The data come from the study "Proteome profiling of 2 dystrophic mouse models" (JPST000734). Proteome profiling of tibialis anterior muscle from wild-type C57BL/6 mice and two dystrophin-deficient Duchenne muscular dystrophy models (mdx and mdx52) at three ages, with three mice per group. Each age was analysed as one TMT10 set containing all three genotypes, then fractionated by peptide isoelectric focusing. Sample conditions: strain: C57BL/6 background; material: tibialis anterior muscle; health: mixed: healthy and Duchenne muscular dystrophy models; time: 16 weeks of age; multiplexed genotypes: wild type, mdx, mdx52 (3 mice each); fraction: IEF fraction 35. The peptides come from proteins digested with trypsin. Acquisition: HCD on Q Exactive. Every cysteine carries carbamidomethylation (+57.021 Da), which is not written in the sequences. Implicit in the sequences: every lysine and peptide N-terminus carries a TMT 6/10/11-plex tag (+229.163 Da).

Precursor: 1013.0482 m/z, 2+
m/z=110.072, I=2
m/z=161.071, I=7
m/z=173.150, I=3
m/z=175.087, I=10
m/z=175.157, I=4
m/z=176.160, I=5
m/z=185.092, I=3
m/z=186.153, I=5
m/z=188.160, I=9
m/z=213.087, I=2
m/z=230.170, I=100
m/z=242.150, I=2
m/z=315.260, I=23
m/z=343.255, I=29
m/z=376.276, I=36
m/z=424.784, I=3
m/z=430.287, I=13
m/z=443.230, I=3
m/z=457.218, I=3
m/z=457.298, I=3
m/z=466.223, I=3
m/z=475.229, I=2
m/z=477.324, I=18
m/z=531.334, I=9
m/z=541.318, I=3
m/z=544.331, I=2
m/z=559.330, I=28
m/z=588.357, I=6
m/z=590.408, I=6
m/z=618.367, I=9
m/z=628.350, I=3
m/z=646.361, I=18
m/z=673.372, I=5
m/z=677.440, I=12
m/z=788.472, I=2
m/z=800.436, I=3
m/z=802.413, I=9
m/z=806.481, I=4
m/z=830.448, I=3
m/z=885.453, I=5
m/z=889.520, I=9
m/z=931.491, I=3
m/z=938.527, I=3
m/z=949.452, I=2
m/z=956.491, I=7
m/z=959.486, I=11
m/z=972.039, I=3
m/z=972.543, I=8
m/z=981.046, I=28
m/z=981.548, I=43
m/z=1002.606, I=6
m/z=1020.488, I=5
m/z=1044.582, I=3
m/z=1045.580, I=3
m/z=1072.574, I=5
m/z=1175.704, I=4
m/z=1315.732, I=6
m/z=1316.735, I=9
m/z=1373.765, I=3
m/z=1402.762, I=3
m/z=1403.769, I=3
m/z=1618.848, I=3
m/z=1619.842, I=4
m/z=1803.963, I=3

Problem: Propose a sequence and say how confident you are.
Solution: ISESPSEIM[+15.9949]ESLTK - 0.99

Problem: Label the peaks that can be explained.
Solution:
| m/z | ion |
|---|---|
| 230.170 | intact tag |
| 981.548 | parent-CH4SO++ M+1 |
| 376.276 | y(1) |
| 343.255 | b(1) |
| 559.330 | b(3) |
| 981.046 | parent-CH4SO++ |
| 315.260 | a(1) |
| 646.361 | b(4) |
| 477.324 | y(2) |
| 430.287 | b(2) |
| 677.440 | y(4) |
| 959.486 | b(7) |
| 618.367 | a(4) |
| 889.520 | y(6)-CH4SO |
| 531.334 | a(3) |
| 1316.735 | y(10)-CH4SO M+1 |
| 590.408 | y(3) |
| 1315.732 | y(10)-CH4SO |
| 1002.606 | y(7)-CH4SO |
| 1072.574 | b(8) |
| 1619.842 | y(13)-CH4SO M+1 |
| 806.481 | y(5) |
| 1044.582 | a(8) |
| 1045.580 | a(8) M+1 |
| 1403.769 | y(11)-CH4SO M+1 |
| 1402.762 | y(11)-CH4SO |
| 931.491 | a(7) |
| 541.318 | b(3)-H2O |
| 1618.848 | y(13)-CH4SO |
| 628.350 | b(4)-H2O |
| 830.448 | b(6) |
| 788.472 | y(5)-H2O |